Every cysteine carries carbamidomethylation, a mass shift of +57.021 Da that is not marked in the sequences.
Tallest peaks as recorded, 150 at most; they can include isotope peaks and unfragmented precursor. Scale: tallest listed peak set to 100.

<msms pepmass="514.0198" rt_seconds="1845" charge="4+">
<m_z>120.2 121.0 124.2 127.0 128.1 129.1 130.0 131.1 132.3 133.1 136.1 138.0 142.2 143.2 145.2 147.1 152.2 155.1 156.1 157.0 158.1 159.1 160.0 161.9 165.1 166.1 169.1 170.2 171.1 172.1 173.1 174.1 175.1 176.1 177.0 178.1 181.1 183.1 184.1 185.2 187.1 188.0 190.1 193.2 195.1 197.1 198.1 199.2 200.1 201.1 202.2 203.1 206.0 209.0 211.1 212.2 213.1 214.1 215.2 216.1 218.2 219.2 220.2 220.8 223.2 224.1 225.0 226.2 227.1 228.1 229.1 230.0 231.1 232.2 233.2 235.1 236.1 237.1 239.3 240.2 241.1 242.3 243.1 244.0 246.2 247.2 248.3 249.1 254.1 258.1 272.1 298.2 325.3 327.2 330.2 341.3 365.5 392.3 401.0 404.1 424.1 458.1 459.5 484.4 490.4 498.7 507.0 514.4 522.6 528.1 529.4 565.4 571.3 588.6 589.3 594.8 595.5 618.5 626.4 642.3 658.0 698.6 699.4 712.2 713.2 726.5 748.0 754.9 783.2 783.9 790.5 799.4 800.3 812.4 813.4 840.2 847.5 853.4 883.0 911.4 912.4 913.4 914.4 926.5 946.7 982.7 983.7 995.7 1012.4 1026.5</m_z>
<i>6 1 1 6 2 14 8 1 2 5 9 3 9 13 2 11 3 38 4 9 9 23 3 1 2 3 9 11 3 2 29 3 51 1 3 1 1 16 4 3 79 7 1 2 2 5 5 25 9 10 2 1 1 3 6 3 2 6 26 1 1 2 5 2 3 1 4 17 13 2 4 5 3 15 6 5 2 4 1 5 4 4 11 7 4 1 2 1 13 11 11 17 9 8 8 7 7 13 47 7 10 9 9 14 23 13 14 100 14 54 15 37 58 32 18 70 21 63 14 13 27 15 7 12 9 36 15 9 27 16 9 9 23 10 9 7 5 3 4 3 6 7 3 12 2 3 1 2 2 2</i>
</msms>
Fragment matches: 136.1: imm. Y, 158.1: y1-NH3, 173.1: a2, 175.1: y1, 183.1: b2-H2O, 201.1: b2, 254.1: b3-H2O, 272.1: b3, 401.0: y7²⁺, 458.1: y4 or y8²⁺, 507.0: y9²⁺, 528.1: y13³⁺, 571.3: y14³⁺, 588.6: y10²⁺, 594.8: y15³⁺, 618.5: y16³⁺ or b11-H2O²⁺, 800.3: y7, 1012.4: y9
Sequence: EAAAELHRYPDRDAVALR
Confidence: firm
Also possible: none found
Error: +0.0 ppm
Share of listed intensity explained: 30%
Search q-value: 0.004
From protein: Histidinol-phosphate aminotransferase (hisC, A0QX82)
Position in protein: 57-74

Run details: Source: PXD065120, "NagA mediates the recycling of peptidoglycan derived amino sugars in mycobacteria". Species of origin: Mycolicibacterium smegmatis. Experimental condition: material: whole cells; medium: Middlebrook 7H9; time: mid-exponential phase (OD600 0.8); genotype: nagA deletion mutant. Proteins were proteolysed with trypsin. The experiment used Orbitrap Fusion as its mass spectrometer. Fragment masses are of low resolution, good to about 0.5 m/z.